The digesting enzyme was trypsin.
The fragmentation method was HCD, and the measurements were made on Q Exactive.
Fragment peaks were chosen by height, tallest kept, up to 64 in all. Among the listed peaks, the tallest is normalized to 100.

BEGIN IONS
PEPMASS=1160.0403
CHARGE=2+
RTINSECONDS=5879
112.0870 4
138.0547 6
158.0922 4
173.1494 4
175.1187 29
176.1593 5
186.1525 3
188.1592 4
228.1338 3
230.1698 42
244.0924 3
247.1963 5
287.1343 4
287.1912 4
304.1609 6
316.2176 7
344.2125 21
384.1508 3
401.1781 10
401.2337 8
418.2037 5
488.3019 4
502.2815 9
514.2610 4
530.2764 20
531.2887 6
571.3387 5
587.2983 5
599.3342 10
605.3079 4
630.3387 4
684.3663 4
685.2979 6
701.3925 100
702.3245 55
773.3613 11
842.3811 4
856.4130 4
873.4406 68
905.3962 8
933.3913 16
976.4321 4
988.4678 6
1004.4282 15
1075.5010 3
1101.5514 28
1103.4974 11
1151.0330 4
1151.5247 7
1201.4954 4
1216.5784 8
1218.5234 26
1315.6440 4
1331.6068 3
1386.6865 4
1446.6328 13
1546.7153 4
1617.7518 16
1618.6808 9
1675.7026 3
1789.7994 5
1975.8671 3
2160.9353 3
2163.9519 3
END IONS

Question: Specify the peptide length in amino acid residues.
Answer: Residue count: 20.

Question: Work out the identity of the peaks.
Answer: 175.1187: y1, 304.1609: y2, 418.2037: y3, 531.2887: y4, 701.3925: y6, 873.4406: y8, 988.4678: y9, 1101.5514: y10, 1216.5784: y11, 1315.6440: y12, 1386.6865: y13, 1546.7153: y14, 1617.7518: y15, 1789.7994: y17, 1975.8671: y19, 344.2125: b1, 401.2337: b2, 530.2764: b3, 587.2983: b4, 702.3245: b5, 773.3613: b6, 933.3913: b7, 1004.4282: b8, 1103.4974: b9, 1218.5234: b10, 1331.6068: b11, 1446.6328: b12, 1618.6808: b14, 1675.7026: b15, 158.0922: y1-NH3, 287.1343: y2-NH3, 401.1781: y3-NH3, 514.2610: y4-NH3, 684.3663: y6-NH3, 856.4130: y8-NH3, 685.2979: b5-NH3, 1201.4954: b10-NH3, 316.2176: a1, 502.2815: a3, 905.3962: a7, 976.4321: a8, 1075.5010: a9, 1151.0330: parent-H2O++, 1151.5247: parent-NH3++, 228.1338: int. LN, 244.0924: int. NE, 112.0870: Imm-R-NH3, 230.1698: whole tag

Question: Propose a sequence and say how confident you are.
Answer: (+229.16)-NGEGDAC(+57.02)AVDIDGDGILNER - near certain

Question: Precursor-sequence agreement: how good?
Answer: The theoretical value, m/z 1160.0397, yields a relative error of +0.6 ppm.

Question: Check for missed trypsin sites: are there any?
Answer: None were missed.

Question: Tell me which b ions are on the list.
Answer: b1, b2, b3, b4, b5, b6, b7, b8, b9, b10, b11, b12, b14 and b15.